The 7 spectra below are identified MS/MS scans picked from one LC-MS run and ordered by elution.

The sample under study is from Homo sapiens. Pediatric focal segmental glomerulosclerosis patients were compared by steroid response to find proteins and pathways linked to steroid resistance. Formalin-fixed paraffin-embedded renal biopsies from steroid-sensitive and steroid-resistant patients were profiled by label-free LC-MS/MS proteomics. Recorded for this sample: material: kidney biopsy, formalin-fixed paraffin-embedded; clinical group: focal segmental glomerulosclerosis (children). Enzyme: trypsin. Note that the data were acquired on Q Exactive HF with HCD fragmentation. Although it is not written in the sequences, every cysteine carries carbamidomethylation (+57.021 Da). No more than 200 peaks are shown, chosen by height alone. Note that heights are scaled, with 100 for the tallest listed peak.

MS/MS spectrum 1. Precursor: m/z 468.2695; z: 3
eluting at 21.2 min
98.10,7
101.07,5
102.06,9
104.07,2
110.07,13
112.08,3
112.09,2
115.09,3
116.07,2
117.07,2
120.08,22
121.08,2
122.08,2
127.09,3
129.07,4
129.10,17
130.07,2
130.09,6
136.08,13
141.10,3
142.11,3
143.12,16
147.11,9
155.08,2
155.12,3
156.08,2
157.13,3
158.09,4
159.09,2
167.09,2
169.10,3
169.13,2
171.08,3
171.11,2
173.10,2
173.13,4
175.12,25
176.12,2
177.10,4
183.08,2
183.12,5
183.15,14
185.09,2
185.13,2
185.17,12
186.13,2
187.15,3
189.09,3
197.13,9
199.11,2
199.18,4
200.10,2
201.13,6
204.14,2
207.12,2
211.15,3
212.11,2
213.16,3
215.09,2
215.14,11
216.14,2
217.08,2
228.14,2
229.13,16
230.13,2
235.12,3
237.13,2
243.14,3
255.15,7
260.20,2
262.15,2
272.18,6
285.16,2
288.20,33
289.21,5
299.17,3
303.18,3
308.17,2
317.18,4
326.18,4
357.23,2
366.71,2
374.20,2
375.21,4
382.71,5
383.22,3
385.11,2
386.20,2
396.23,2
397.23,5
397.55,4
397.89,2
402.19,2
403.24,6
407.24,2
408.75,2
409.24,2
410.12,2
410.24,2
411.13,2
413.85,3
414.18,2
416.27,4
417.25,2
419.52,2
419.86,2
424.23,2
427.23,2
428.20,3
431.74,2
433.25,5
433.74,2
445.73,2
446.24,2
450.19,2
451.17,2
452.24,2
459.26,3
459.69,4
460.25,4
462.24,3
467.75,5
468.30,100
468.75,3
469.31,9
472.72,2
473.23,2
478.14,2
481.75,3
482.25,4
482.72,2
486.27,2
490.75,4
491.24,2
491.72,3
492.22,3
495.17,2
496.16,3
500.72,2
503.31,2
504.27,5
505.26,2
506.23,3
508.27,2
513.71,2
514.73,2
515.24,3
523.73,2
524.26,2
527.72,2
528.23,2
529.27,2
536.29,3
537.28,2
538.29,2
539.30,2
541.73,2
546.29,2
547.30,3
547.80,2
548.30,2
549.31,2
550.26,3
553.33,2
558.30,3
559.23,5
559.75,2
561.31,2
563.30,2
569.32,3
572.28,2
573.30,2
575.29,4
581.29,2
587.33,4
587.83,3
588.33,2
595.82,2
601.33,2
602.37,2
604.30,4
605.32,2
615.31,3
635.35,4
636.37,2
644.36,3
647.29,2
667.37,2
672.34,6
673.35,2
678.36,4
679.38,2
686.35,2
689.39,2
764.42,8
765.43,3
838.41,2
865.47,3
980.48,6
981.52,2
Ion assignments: 175.12 -> y1; 110.07 -> imm H; 185.17 -> a2; 764.42 -> y6; 980.48 -> y8; 382.71 -> y6(2+); 101.07 -> imm Q; 433.25 -> y7(2+); 397.55 -> y10(3+); 416.27 -> y3; 490.75 -> y8(2+); 158.09 -> y1-17; 482.25 -> y8-17(2+); 536.29 -> y4-17; 547.30 -> y9(2+); 213.16 -> b2; 765.43 -> y6 M+1; 865.47 -> y7; 481.75 -> y8-18(2+); 383.22 -> y6(2+) M+1; 303.18 -> y2; 553.33 -> y4; 667.37 -> y5; 595.82 -> y10(2+); 547.80 -> y9(2+) M+1; 424.23 -> y7-18(2+); 176.12 -> y1 M+1; 548.30 -> y9(2+) M+2; 397.89 -> y10(3+) M+1; 374.20 -> y6-17(2+); 538.29 -> y9-18(2+)
Putative peptide: LVPIDTPNHLQR
Posterior probability: 99%
Likely interfering peptide: GIHVEVPPAEAER (3+, m/z 468.59): 171.11 -> b2; 308.17 -> b3; 407.24 -> b4; 575.29 -> y5; 635.35 -> b6; 672.34 -> y6

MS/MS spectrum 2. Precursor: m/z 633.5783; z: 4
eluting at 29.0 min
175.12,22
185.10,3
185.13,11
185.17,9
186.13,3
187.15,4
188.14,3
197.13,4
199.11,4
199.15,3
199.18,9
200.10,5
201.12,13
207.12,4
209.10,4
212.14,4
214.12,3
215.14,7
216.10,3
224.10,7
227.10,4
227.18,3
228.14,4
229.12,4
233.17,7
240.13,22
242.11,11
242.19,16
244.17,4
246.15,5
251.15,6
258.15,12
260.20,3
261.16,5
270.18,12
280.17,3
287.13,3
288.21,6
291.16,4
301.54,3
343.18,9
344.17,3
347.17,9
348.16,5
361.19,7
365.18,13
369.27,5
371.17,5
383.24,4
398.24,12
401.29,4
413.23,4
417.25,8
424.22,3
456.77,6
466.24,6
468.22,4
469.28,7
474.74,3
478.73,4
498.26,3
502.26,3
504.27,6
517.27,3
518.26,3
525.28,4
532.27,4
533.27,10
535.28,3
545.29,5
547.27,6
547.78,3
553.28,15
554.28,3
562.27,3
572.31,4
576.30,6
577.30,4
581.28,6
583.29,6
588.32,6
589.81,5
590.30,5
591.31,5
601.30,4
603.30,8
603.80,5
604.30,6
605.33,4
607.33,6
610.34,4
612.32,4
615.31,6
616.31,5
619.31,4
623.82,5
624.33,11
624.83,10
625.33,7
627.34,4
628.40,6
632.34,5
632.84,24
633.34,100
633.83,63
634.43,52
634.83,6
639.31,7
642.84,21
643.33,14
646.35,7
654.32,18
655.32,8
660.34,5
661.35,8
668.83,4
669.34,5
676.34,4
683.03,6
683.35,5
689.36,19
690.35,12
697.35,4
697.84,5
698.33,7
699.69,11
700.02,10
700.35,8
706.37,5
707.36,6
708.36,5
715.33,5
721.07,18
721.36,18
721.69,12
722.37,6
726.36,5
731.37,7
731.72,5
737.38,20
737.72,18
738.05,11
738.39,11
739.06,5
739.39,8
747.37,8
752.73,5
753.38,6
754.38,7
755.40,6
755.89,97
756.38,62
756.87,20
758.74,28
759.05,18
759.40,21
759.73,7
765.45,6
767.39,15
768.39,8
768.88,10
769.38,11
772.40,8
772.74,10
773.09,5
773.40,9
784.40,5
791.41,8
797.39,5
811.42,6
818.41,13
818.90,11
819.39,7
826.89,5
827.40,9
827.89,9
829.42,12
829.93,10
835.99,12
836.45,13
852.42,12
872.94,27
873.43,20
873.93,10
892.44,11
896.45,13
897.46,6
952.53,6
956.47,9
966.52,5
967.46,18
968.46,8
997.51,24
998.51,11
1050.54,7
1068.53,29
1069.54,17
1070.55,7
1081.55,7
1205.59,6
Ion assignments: 1068.53 -> y10; 997.51 -> y9; 175.12 -> y1; 240.13 -> b3-18; 759.40 -> b14-17(2+); 737.38 -> b21(3+); 689.36 -> b19(3+); 654.32 -> y6; 737.72 -> b21(3+) M+1; 1069.54 -> y10 M+1; 767.39 -> y7; 553.28 -> y5; 818.41 -> b15(2+); 896.45 -> y8; 258.15 -> b3; 738.05 -> b21(3+) M+2; 738.39 -> b21(3+) M+3; 655.32 -> y6 M+1; 603.30 -> y11(2+); 768.39 -> y7 M+1; 1070.55 -> y10 M+2; 1050.54 -> y10-18; 897.46 -> y8 M+1; 466.24 -> y4; 1205.59 -> y11; 660.34 -> b18(3+); 554.28 -> y5 M+1
Putative peptide: GSILDAM[Oxidation]RPQQLHATEITSSGFR
Posterior probability: 90%

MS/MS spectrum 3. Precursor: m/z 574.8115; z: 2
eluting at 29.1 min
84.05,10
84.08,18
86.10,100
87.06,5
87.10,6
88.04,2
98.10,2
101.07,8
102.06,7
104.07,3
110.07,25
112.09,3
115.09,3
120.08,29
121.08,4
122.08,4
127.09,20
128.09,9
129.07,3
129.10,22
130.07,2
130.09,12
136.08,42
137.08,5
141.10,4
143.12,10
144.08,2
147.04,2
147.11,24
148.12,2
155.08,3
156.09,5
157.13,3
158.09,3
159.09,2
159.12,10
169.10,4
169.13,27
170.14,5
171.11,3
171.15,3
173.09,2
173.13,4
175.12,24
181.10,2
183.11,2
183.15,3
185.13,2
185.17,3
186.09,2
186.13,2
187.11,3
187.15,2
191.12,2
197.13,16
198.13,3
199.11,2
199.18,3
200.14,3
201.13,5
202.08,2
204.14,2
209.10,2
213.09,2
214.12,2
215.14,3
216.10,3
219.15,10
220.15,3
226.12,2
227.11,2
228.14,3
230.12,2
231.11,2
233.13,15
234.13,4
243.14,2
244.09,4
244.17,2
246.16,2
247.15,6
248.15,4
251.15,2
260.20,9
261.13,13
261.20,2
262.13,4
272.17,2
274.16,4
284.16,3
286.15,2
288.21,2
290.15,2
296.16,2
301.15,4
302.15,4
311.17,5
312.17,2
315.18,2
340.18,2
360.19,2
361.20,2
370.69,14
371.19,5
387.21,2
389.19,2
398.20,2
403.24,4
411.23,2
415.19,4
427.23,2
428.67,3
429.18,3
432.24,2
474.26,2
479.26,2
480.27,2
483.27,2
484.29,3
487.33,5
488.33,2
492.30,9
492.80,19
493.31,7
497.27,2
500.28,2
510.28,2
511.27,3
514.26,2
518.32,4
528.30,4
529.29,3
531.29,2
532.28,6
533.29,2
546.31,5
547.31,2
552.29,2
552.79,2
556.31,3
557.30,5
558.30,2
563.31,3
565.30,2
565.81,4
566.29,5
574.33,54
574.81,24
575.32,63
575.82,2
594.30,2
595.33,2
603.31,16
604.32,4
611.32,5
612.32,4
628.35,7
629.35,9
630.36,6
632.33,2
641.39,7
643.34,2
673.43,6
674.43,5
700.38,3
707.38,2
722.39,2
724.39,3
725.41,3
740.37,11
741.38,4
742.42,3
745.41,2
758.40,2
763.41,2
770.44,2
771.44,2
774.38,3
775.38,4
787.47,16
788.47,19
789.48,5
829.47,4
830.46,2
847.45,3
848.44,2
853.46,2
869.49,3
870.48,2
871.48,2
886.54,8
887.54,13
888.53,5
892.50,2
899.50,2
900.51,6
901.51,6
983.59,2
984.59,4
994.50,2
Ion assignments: 86.10 -> imm L/I; 110.07 -> imm H; 175.12 -> y1; 603.31 -> y5; 197.13 -> a2; 370.69 -> y6(2+); 740.37 -> y6; 84.05 -> a1; 101.07 -> imm Q; 102.06 -> imm E; 87.10 -> imm L/I M+1; 532.28 -> y4; 371.19 -> y6(2+) M+1; 566.29 -> parent-17(2+); 546.31 -> b5; 741.38 -> y6 M+1; 528.30 -> b5-18; 565.81 -> parent-18(2+); 403.24 -> y3; 198.13 -> a2 M+1; 158.09 -> y1-17; 529.29 -> b5-17; 427.23 -> y7(2+); 296.16 -> b3; 88.04 -> imm D; 514.26 -> y4-18; 853.46 -> y7; 290.15 -> y2; 510.28 -> y9-18(2+); 547.31 -> b5 M+1
Putative peptide: [Gln->pyro-Glu]-QIALHAELDR
Posterior probability: 90%

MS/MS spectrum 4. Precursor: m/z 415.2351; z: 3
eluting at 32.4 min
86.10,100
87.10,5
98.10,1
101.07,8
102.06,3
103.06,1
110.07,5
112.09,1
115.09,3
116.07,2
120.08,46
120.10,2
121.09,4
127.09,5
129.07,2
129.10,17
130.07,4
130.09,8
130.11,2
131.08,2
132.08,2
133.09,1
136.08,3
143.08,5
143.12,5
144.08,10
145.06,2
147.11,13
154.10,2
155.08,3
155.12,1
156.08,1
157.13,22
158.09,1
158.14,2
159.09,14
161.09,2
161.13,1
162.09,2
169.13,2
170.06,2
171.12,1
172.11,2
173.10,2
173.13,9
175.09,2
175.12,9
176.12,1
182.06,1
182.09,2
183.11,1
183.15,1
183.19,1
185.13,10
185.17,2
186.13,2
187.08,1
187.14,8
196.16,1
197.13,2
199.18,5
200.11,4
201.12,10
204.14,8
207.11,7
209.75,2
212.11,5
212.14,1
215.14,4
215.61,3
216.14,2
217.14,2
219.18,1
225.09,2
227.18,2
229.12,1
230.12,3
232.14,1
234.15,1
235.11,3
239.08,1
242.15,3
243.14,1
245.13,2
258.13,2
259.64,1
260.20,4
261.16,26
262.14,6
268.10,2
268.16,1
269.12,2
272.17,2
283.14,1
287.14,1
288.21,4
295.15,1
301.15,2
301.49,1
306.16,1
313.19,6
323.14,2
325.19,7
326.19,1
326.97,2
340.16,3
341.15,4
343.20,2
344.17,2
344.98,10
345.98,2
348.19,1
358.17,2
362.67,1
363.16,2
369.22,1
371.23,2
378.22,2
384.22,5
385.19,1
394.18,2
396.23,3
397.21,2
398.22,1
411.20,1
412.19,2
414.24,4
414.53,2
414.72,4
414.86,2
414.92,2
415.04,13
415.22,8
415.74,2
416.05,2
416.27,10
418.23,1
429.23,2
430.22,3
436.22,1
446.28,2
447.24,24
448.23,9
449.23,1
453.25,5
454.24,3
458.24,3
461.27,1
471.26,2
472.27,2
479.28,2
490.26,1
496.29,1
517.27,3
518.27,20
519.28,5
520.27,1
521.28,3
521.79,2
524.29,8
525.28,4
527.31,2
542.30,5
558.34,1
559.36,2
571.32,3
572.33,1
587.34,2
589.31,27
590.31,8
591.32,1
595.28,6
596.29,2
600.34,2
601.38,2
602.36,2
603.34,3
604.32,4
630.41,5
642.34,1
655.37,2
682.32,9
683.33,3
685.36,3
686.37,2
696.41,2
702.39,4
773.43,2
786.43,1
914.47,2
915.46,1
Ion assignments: 86.10 -> imm L/I; 589.31 -> y6; 261.16 -> y3; 447.24 -> y4; 157.13 -> a2; 518.27 -> y5; 129.10 -> y1-18; 159.09 -> imm W; 147.11 -> y1; 185.13 -> b2; 204.14 -> y2; 101.07 -> imm Q; 130.09 -> y1-17; 524.29 -> b6-18; 590.31 -> y6 M+1; 313.19 -> b3; 87.10 -> imm L/I M+1; 453.25 -> b5-18; 384.22 -> b4; 143.08 -> int AA; 519.28 -> y5 M+1; 542.30 -> b6; 525.28 -> b6-17; 702.39 -> y7; 200.11 -> int QA; 685.36 -> y7-17; 115.09 -> int AA-28; 430.22 -> y4-17; 215.61 -> y4-17(2+); 242.15 -> int LQ; 521.28 -> y11-18(2+); 471.26 -> b5; 172.11 -> int QA-28; 655.37 -> b7; 131.08 -> y3(2+); 521.79 -> y11-18(2+) M+1; 686.37 -> y7-17 M+1; 773.43 -> y8; 130.11 -> y1-18 M+1; 158.14 -> a2 M+1; 269.12 -> int QAS-18; 258.13 -> int AW; 429.23 -> y4-18; 914.47 -> y10-17; 259.64 -> y5(2+); 591.32 -> y6 M+2; 287.14 -> int QAS; 915.46 -> y10-17 M+1
Putative peptide: ALQASALAAWGGK
Posterior probability: 99%

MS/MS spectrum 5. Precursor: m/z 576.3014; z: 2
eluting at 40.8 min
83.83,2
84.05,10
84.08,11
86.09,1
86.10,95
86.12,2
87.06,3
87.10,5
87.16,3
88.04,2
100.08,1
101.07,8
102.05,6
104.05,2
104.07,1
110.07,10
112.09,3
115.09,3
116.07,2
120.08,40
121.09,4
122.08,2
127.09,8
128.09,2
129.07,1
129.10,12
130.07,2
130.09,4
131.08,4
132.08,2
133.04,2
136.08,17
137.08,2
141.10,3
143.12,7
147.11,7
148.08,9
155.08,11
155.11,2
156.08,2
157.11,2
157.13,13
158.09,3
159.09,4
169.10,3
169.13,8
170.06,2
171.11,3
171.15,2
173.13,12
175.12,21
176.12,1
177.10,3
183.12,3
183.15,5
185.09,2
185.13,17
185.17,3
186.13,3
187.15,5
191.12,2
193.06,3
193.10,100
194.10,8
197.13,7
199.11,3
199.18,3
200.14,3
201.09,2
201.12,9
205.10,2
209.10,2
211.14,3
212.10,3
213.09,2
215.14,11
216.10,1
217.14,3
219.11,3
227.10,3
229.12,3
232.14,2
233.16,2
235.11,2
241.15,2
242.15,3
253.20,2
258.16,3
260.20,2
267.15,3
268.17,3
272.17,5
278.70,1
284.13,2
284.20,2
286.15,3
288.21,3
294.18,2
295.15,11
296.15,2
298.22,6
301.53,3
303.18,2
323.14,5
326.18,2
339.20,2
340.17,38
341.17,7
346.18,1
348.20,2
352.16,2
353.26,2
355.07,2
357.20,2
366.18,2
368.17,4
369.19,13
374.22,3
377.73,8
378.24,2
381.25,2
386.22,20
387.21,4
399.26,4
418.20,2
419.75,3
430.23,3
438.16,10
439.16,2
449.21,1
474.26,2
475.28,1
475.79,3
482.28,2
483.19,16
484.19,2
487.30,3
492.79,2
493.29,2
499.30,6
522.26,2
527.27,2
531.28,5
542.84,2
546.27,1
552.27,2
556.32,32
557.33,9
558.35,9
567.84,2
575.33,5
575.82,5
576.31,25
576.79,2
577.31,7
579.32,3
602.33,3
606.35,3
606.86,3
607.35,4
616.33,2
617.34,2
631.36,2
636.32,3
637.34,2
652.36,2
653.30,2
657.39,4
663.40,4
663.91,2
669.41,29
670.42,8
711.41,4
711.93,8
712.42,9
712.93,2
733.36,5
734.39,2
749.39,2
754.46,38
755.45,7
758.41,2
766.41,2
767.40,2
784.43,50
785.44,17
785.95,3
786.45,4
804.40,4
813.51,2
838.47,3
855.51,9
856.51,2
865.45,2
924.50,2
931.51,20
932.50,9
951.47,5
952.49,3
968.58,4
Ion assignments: 86.10 -> imm L/I; 120.08 -> imm F; 175.12 -> y1; 173.13 -> a2; 84.05 -> imm Q-17; 201.12 -> b2; 101.07 -> imm Q; 951.47 -> y8; 87.10 -> imm L/I M+1; 531.28 -> y4; 733.36 -> y6; 804.40 -> y7; 121.09 -> imm F M+1; 602.33 -> y5; 158.09 -> y1-17; 104.05 -> imm M; 734.39 -> b7; 157.11 -> y1-18; 418.20 -> y3; 348.20 -> b3; 176.12 -> y1 M+1
Putative peptide: SIFAMALQDR
Posterior probability: 99%

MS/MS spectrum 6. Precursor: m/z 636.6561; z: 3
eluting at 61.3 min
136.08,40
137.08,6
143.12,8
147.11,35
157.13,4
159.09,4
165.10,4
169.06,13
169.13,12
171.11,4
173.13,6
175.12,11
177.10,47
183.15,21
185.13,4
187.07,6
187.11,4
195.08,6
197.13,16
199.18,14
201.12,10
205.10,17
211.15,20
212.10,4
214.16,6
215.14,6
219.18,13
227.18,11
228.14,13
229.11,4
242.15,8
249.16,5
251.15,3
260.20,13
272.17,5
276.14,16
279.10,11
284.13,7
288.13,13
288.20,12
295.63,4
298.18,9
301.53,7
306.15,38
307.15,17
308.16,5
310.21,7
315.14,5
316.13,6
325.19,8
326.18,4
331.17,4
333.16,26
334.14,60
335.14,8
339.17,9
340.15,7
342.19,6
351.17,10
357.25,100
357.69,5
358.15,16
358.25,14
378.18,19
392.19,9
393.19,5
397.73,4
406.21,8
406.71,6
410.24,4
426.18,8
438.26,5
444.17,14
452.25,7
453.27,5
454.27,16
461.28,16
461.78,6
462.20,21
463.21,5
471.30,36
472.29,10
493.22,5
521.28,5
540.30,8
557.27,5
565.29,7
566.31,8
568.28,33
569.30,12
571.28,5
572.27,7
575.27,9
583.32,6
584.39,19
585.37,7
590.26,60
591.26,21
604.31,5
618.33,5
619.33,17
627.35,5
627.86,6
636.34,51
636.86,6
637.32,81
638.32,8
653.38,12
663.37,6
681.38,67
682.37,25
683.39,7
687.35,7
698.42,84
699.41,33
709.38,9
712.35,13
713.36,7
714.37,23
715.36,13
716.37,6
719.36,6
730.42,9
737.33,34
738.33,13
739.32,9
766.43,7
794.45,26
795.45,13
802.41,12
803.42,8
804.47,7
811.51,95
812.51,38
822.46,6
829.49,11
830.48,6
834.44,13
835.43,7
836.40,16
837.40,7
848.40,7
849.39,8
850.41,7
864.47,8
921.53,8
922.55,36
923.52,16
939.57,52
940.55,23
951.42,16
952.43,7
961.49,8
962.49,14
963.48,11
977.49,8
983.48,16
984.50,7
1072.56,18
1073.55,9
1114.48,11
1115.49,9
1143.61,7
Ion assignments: 681.38 -> b6; 590.26 -> y5; 136.08 -> imm Y; 147.11 -> y1; 737.33 -> y6; 568.28 -> b5; 794.45 -> b7; 378.18 -> y3; 1072.56 -> b9; 951.42 -> y8; 836.40 -> y7; 358.15 -> b3; 738.33 -> y6 M+1; 653.38 -> a6; 1114.48 -> y9; 1115.49 -> y9 M+1; 392.19 -> int IYD; 540.30 -> a5; 284.13 -> int PDA; 663.37 -> b6-18; 137.08 -> imm Y M+1; 195.08 -> b2; 493.22 -> y4; 295.63 -> y5(2+); 397.73 -> b7(2+)
Putative peptide: HGYPLIIYDVFPDACK
Posterior probability: 99%

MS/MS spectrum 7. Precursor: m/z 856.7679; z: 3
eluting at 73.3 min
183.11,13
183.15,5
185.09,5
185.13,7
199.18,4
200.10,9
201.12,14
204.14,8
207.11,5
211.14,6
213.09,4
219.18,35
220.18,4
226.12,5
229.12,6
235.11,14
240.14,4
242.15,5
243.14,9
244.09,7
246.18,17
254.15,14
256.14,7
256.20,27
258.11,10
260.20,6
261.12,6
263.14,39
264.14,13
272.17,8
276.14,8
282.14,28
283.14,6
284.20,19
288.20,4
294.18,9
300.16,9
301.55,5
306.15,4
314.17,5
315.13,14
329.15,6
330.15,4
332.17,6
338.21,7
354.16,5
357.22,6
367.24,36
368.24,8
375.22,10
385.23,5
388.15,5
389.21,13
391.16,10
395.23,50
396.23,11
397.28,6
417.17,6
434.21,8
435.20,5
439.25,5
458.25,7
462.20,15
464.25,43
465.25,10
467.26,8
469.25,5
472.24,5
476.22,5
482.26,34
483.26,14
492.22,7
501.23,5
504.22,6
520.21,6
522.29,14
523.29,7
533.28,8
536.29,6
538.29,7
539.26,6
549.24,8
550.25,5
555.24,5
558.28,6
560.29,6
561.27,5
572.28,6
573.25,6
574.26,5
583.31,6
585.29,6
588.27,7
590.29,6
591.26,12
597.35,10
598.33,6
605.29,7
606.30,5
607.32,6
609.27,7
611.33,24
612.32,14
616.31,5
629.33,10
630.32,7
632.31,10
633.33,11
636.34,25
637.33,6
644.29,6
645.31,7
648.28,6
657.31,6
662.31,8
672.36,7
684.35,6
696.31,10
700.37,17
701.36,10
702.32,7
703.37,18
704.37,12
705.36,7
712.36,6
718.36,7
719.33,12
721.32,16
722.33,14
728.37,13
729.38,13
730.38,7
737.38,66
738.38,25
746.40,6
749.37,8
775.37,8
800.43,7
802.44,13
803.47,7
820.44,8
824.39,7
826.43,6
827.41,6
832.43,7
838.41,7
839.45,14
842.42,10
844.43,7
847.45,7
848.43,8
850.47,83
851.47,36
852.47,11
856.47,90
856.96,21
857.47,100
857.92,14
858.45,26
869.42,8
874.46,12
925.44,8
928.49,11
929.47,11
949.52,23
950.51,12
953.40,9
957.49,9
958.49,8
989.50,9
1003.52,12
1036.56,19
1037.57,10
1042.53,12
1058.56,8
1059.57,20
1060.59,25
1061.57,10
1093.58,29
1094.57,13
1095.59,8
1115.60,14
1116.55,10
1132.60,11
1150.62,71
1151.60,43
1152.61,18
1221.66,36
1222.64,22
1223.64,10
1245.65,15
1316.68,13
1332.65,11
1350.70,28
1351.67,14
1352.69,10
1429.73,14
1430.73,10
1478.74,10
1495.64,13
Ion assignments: 850.47 -> y7; 1150.62 -> y11; 737.38 -> y6; 395.23 -> b4; 464.25 -> b5-18; 851.47 -> y7 M+1; 1221.66 -> y12; 482.26 -> b5; 1093.58 -> y10; 1350.70 -> y13; 282.14 -> b3; 636.34 -> y5; 738.38 -> y6 M+1; 611.33 -> y12(2+); 949.52 -> y8; 1036.56 -> y9; 246.18 -> y2; 700.37 -> b7; 522.29 -> y4; 483.26 -> b5 M+1; 235.11 -> int SF; 201.12 -> int LS; 254.15 -> a3; 183.11 -> a2; 396.23 -> b4 M+1; 1332.65 -> y13-18; 852.47 -> y7 M+2; 1132.60 -> y11-18; 629.33 -> b6; 1478.74 -> y14; 465.25 -> b5-18 M+1; 375.22 -> y3; 258.11 -> int QE; 200.10 -> int AQ; 434.21 -> int SFAQ; 925.44 -> b9-18; 538.29 -> y10-18(2+); 523.29 -> y4 M+1; 357.22 -> y3-18; 229.12 -> int EV; 207.11 -> int SF-28; 306.15 -> int SFA
Putative peptide: [Gln->pyro-Glu]-QVALSFAQDFQEAGGSVLTNFEVK
Posterior probability: 99%